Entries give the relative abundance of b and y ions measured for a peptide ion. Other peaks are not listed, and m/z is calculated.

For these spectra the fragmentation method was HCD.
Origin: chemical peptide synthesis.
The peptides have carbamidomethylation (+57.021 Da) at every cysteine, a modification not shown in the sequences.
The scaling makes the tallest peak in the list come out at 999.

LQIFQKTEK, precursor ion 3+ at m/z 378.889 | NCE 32
<peaks>
147.113 | 589 "y(1)"
242.150 | 579 "b(2)"
317.182 | 20 "y(5)^2"
355.234 | 70 "b(3)"
377.203 | 709 "y(3)"
390.716 | 400 "y(6)^2"
447.258 | 80 "y(7)^2"
505.298 | 739 "y(4)"
633.357 | 440 "y(5)"
780.425 | 999 "y(6)"
893.509 | 50 "y(7)"
</peaks>

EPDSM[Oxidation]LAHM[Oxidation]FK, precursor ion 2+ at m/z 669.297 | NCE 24
<peaks>
147.113 | 300 "y(1)"
227.103 | 50 "b(2)"
294.181 | 390 "y(2)"
342.130 | 50 "b(3)"
429.162 | 40 "b(4)"
441.217 | 559 "y(3)"
455.220 | 90 "y(7)^2"
498.736 | 639 "y(8)^2"
556.249 | 719 "y(9)^2"
576.197 | 50 "b(5)"
578.276 | 869 "y(4)"
596.244 | 30 "b(10)^2"
604.776 | 999 "y(10)^2"
649.313 | 829 "y(5)"
689.281 | 110 "b(6)"
760.318 | 140 "b(7)"
762.397 | 460 "y(6)"
897.377 | 100 "b(8)"
909.432 | 160 "y(7)"
996.464 | 160 "y(8)"
1044.412 | 110 "b(9)"
1111.491 | 220 "y(9)"
1191.481 | 110 "b(10)"
</peaks>

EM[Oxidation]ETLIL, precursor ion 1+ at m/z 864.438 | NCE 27
<peaks>
245.186 | 95 "y(2)"
277.085 | 587 "b(2)"
406.128 | 412 "b(3)"
507.176 | 602 "b(4)"
620.260 | 999 "b(5)"
733.344 | 523 "b(6)"
</peaks>

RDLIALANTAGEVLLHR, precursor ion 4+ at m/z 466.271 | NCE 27
<peaks>
175.119 | 90 "y(1)"
213.135 | 10 "y(3)^2"
249.655 | 20 "b(4)^2"
272.135 | 60 "b(2)"
285.174 | 40 "b(5)^2"
312.178 | 140 "y(2)"
319.211 | 30 "y(5)^2"
332.526 | 20 "y(9)^3"
341.716 | 40 "b(6)^2"
377.235 | 20 "b(7)^2"
385.219 | 310 "b(3)"
412.243 | 140 "y(7)^2"
425.262 | 200 "y(3)"
431.914 | 20 "y(12)^3"
447.761 | 220 "y(8)^2"
484.780 | 30 "b(9)^2"
498.303 | 529 "b(4)"
538.346 | 210 "y(4)"
555.307 | 280 "y(10)^2"
569.341 | 999 "b(5)"
590.825 | 340 "y(11)^2"
637.414 | 160 "y(5)"
647.367 | 80 "y(12)^2"
682.425 | 420 "b(6)"
682.886 | 70 "y(13)^2"
753.462 | 140 "b(7)"
766.457 | 60 "y(6)"
823.478 | 380 "y(7)"
867.505 | 40 "b(8)"
894.516 | 180 "y(8)"
995.563 | 40 "y(9)"
1109.606 | 10 "y(10)"
</peaks>

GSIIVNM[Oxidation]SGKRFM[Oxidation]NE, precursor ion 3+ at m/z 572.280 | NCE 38
<peaks>
145.061 | 366 "b(2)"
148.060 | 244 "y(1)"
258.145 | 634 "b(3)"
262.103 | 146 "y(2)"
371.229 | 146 "b(4)"
409.139 | 146 "y(3)"
449.216 | 73 "y(7)^2"
492.732 | 244 "y(8)^2"
556.207 | 73 "y(4)"
566.250 | 317 "y(9)^2"
623.271 | 999 "y(10)^2"
672.805 | 950 "y(11)^2"
712.308 | 292 "y(5)"
729.347 | 609 "y(12)^2"
840.403 | 73 "y(6)"
897.425 | 390 "y(7)"
984.457 | 585 "y(8)"
1131.492 | 97 "y(9)"
1245.535 | 146 "y(10)"
</peaks>

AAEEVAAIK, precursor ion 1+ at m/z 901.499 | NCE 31
<peaks>
143.081 | 190 "b(2)"
147.113 | 190 "y(1)"
260.197 | 190 "y(2)"
272.124 | 250 "b(3)"
331.234 | 509 "y(3)"
401.167 | 679 "b(4)"
402.271 | 659 "y(4)"
500.235 | 719 "b(5)"
501.340 | 200 "y(5)"
571.272 | 999 "b(6)"
630.382 | 100 "y(6)"
642.309 | 929 "b(7)"
755.393 | 210 "b(8)"
</peaks>

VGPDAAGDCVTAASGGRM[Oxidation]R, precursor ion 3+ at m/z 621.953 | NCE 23
<peaks>
369.177 | 77 "b(4)"
440.214 | 154 "b(5)"
511.251 | 154 "b(6)"
677.304 | 845 "y(13)^2"
712.822 | 999 "y(14)^2"
748.341 | 384 "y(15)^2"
805.854 | 231 "y(16)^2"
854.380 | 231 "y(17)^2"
882.891 | 307 "y(18)^2"
</peaks>

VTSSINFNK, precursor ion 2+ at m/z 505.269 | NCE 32
<peaks>
147.113 | 250 "y(1)"
201.123 | 420 "b(2)"
261.156 | 200 "y(2)"
408.224 | 220 "y(3)"
522.267 | 350 "y(4)"
635.351 | 170 "y(5)"
722.383 | 290 "y(6)"
749.383 | 150 "b(7)"
809.415 | 999 "y(7)"
910.463 | 460 "y(8)"
</peaks>